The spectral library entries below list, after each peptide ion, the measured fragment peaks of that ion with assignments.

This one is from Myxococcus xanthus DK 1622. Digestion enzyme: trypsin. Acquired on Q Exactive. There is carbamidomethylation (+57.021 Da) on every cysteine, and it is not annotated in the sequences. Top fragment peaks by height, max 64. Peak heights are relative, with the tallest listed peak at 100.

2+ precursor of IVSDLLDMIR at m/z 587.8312
[84.045] 8
[84.082] 11
[86.097] 100 imm(L/I)
[88.040] 2 imm(D)
[101.072] 6
[102.056] 5
[104.053] 2 imm(M)
[110.072] 13
[112.087] 2 imm(R-NH3)
[120.081] 27
[129.103] 17
[130.065] 1
[130.087] 2
[136.076] 6
[141.102] 2
[143.118] 2
[147.113] 2
[148.061] 2
[159.092] 4
[169.134] 10
[171.113] 1
[173.129] 10
[175.119] 13 y1+
[183.149] 2
[185.165] 42 a2+
[187.108] 2 internal VS
[197.128] 3
[199.181] 2
[201.124] 7 internal DL-CO
[211.145] 1
[213.160] 11 b2+
[215.138] 2
[217.136] 5 internal MI-CO
[219.149] 6
[226.119] 3
[227.942] 2
[229.119] 2 internal DL
[232.138] 2
[245.130] 2 internal MI
[316.150] 3 internal SDL
[339.202] 1
[360.154] 6
[419.243] 7 y3+
[459.225] 2
[534.269] 2 y4+
[544.262] 2
[647.355] 4 y5+
[760.441] 10 y6+
[782.451] 2
[875.459] 2 y7+
[962.499] 29 y8+
[1061.563] 4 y9+
Match confidence: 0.99

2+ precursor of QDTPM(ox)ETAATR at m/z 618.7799
[86.097] 23
[101.071] 20 a1+
[129.103] 32
[175.119] 24 y1+
[244.092] 65 b2+
[328.113] 24 b3-NH3+
[338.181] 20
[414.712] 19 y8-CH4SO++
[446.712] 100 y8++
[468.236] 37
[519.288] 24 y5+
[601.255] 20
[609.773] 29 precursor-H2O++
[795.360] 31 y7+
[828.414] 75 y8-CH4SO+
[892.415] 66 y8+
[1109.770] 23
Match confidence: 0.99

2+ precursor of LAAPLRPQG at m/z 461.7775
[66.677] 5
[70.066] 30 imm(P)
[72.082] 16
[74.061] 3
[84.045] 4 imm(Q-NH3)
[84.082] 9
[86.097] 100 imm(L/I)
[101.072] 5 imm(Q)
[102.055] 4
[104.053] 3
[110.072] 8
[112.087] 3 imm(R-NH3)
[115.087] 3 internal AA-CO
[120.081] 7
[127.087] 7
[129.066] 3
[129.102] 11
[130.086] 5
[131.118] 2
[136.076] 13
[141.102] 5 internal AP-CO
[143.082] 2 internal AA
[143.118] 2
[147.113] 7
[155.081] 2
[157.134] 56 a2+
[169.097] 5 internal AP
[169.134] 3
[173.129] 3
[175.090] 4
[175.119] 9
[183.149] 4 internal PL-CO
[185.129] 56 b2+
[187.071] 2 y2-NH3+
[201.123] 5
[207.113] 3
[211.144] 4 internal PL
[256.165] 6 b3+
[282.685] 2
[296.682] 3
[301.151] 4 y3+
[317.218] 2
[323.662] 2
[324.163] 2
[325.685] 4 y6-NH3++
[328.691] 2
[334.198] 34 y6++
[359.029] 8
[367.244] 4 internal PLR
[369.720] 2 y7++
[420.221] 2
[429.088] 3
[438.283] 2 internal APLR
[446.260] 3
[457.253] 5 y4+
[570.336] 9 y5+
[573.335] 3
[575.306] 3
[646.310] 3
[656.377] 2
[667.389] 36 y6+
[720.373] 2
[738.442] 14
[809.464] 9 y8+
Match confidence: 0.99